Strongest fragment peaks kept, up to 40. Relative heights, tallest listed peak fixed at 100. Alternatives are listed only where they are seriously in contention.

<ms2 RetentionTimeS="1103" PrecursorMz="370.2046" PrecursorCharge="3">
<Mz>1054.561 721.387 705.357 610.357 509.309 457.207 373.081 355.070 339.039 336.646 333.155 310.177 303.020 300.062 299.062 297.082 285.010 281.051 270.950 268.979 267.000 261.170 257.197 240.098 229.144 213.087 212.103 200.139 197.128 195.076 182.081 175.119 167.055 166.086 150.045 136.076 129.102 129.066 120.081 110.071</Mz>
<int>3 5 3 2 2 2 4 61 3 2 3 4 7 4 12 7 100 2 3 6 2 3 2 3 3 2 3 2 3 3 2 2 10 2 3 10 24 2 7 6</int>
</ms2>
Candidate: QELQTAKKY [0.90]
PTMs: none
Elemental formula: C49H81N13O16
Calculated mass: 1107.5924 Da
Mass error: -0.4 ppm
Explained intensity: 9%
Bond coverage: 4 of 8
Protein: Charged multivesicular body protein 4a (CHMP4A, Q9BY43)
Residues: 46-54
Taxon: Homo sapiens
Measured neutral mass: 1107.592 Da
Peak assignments: 136.076 Y immonium, 182.081 y1, 240.098 b2-H2O, 310.177 y2, 509.309 y4, 610.357 y5, 721.387 y6-NH3

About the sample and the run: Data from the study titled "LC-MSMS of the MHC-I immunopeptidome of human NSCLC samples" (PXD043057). The sample was obtained from Homo sapiens. Conditions of this sample: material: lung tumor tissue; clinical group: non-small cell lung carcinoma; extract: MHC class I immunoprecipitation (W6/32), eluted peptides. Measurement was carried out with no protease digestion. Acquisition was done on orbitrap.